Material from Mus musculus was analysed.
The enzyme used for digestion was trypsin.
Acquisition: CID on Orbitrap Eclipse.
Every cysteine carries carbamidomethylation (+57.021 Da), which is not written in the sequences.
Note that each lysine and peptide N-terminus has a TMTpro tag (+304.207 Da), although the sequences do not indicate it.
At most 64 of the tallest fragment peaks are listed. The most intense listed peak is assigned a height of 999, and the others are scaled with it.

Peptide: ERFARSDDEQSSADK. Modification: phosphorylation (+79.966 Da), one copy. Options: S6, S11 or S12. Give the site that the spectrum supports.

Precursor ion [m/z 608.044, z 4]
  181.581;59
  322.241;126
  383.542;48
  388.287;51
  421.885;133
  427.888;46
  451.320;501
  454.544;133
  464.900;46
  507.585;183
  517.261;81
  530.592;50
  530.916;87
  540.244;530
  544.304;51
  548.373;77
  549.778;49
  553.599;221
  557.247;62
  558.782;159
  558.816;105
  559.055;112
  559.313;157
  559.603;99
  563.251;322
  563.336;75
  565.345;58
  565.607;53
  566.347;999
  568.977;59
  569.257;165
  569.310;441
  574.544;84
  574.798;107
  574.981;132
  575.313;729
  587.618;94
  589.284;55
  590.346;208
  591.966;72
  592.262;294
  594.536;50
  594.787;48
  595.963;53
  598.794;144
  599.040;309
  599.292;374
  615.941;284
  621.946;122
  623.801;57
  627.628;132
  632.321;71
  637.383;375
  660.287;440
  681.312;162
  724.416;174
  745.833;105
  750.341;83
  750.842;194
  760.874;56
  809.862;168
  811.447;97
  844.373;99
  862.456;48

The position is S6, as in ERFARS(+79.97)DDEQSSADK. b10³⁺ at 540.244, b8²⁺ at 681.312 and b10²⁺ at 809.862 will fit S6 but will not fit S11. Looking at b10³⁺ at 540.244, y4 at 724.416 and b10²⁺ at 809.862, the match is with S6, not with S12.

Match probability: 99%
Peaks accounted for: 451.320 y1; 454.544 b8³⁺; 540.244 b10³⁺; 566.347 y2; 569.257 b11³⁺; 621.946 b13³⁺; 623.801 b7²⁺; 632.321 b8-H3PO4²⁺; 637.383 y3; 660.287 b14³⁺; 681.312 b8²⁺; 724.416 y4; 745.833 b9²⁺; 760.874 b10-H3PO4²⁺; 809.862 b10²⁺; 811.447 y5; 844.373 b11-H2O²⁺